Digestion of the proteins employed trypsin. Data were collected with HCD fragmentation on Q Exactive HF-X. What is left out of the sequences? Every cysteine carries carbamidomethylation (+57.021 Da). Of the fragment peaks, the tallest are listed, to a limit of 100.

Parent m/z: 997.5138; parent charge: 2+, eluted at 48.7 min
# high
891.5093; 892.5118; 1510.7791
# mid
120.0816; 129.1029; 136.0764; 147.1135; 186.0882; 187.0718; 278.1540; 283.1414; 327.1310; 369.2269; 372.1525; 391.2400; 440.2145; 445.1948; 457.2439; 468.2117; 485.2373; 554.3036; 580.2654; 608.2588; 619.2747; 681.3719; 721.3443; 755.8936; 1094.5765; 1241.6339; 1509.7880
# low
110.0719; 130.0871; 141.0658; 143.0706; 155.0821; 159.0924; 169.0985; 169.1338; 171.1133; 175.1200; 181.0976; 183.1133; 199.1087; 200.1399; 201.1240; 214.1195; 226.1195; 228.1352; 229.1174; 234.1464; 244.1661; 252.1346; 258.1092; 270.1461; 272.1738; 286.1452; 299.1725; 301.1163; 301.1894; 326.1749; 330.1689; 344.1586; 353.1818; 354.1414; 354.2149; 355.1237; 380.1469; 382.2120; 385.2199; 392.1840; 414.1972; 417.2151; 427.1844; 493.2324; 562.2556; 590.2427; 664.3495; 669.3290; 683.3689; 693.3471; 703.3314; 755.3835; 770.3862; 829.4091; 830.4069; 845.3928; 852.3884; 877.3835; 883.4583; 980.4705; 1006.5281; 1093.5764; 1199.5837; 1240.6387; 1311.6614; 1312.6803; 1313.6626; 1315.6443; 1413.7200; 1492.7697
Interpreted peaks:
175.1200 y1+
272.1738 y2+
681.3719 y7+
891.5093 y9+
1006.5281 y10+
1093.5764 y11+
1240.6387 y12+
1311.6614 y13+
1509.7880 y15+
755.3835 y15++
187.0718 b2+
258.1092 b3+
372.1525 b4+
485.2373 b5+
1313.6626 b13+
664.3495 y7-NH3+
1492.7697 y15-NH3+
354.1414 b4-H2O+
355.1237 b4-NH3+
468.2117 b5-NH3+
344.1586 a4+
457.2439 a5+
252.1346 internal-PGP
270.1461 internal-PTA
299.1725 internal-ANI
301.1163 internal-DAN
326.1749 internal-DPL
353.1818 internal-PSAP
414.1972 internal-DANI
417.2151 internal-PTAF
619.2747 internal-PTAFSD
120.0816 imm(F)
892.5118 y9+ isotope
Ranking:
- ADANIPTAFSDPLPGPSAPR	secure, 99%
Calculated mass: 1992.9905 Da | Precursor mass error: +11.3 ppm | Explained intensity: 42% | Bond coverage: 12 of 19 | Precursor neutral mass: 1993.013 Da | Order taken from the database: A1-D2, P6-T7, P12-L13, P14-A18